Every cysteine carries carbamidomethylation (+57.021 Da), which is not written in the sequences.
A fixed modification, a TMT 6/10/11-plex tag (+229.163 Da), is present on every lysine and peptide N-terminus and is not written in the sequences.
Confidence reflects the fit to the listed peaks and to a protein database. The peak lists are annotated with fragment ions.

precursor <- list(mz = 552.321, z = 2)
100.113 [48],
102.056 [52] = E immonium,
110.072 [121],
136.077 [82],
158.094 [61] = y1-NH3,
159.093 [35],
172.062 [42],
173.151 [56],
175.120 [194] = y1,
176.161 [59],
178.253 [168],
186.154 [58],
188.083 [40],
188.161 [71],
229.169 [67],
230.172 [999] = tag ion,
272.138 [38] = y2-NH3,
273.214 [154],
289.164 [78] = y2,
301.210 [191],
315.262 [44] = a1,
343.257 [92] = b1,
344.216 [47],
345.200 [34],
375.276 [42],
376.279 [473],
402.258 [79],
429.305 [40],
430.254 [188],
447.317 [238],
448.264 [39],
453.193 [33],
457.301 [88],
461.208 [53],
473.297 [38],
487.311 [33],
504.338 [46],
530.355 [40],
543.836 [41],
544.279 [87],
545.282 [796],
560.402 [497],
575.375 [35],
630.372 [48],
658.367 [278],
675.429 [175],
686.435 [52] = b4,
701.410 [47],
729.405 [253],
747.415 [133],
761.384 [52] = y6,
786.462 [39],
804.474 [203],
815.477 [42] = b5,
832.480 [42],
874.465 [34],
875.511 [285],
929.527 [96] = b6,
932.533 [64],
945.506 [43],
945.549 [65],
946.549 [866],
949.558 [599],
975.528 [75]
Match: LITEENR (prob. 0.90)
Modified residues: only the fixed ones
Calculated monoisotopic mass: 1102.6185 Da
Intensity explained: 20%
Neutral mass: 1102.627 Da

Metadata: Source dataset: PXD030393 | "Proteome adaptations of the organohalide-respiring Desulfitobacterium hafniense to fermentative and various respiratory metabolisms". This sample is of Desulfitobacterium hafniense DCB-2 origin. Conditions of this sample: strain: DCB-2; material: cells; extract: OFF-Gel peptide fraction; fraction: 01. Peptides were generated by digestion with trypsin. Fragmentation: HCD; instrument: Orbitrap Fusion Lumos.